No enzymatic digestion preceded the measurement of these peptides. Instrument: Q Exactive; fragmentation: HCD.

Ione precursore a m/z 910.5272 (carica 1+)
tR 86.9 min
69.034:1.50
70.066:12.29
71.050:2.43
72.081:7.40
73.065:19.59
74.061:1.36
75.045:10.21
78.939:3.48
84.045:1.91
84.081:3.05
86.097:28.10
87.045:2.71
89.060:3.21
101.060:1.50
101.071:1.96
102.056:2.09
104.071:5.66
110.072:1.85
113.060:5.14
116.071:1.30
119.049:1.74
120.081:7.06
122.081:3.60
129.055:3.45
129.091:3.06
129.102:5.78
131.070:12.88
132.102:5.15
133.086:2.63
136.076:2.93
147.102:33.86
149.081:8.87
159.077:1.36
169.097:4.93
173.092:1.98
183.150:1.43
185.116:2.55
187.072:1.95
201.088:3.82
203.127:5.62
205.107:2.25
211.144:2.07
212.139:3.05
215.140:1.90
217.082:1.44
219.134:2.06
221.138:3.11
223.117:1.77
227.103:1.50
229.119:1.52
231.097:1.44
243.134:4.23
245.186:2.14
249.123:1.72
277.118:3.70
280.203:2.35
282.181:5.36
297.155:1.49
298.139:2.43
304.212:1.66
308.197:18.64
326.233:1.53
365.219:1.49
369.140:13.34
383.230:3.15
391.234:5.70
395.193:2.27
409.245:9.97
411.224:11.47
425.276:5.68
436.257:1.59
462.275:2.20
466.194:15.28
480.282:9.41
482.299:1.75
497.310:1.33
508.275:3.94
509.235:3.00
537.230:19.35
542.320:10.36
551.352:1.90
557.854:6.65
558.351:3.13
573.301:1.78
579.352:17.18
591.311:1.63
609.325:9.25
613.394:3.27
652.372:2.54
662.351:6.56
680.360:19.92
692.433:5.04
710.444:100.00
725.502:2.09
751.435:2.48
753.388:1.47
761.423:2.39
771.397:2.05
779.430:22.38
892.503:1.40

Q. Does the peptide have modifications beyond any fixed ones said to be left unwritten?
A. No modifications to list.

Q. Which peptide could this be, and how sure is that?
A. AEPPLTAVL
P(correct): 99%
Close rivals: none close

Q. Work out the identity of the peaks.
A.
132.102 y1
613.394 y6
710.444 y7
201.088 b2
298.139 b3
395.193 b4
508.275 b5
609.325 b6
680.360 b7
779.430 b8
692.433 y7-H2O
591.311 b6-H2O
662.351 b7-H2O
761.423 b8-H2O
173.092 a2
480.282 a5
652.372 a7
751.435 a8
892.503 precursor-H2O
308.197 PPL internal
383.230 PLTA internal
409.245 PPLT internal
482.299 PLTAV internal
579.352 PPLTAV internal
70.066 immonium P
72.081 immonium V
74.061 immonium T
84.045 immonium E-H2O
86.097 immonium L/I
102.056 immonium E

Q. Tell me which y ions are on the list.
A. y1, y6 and y7.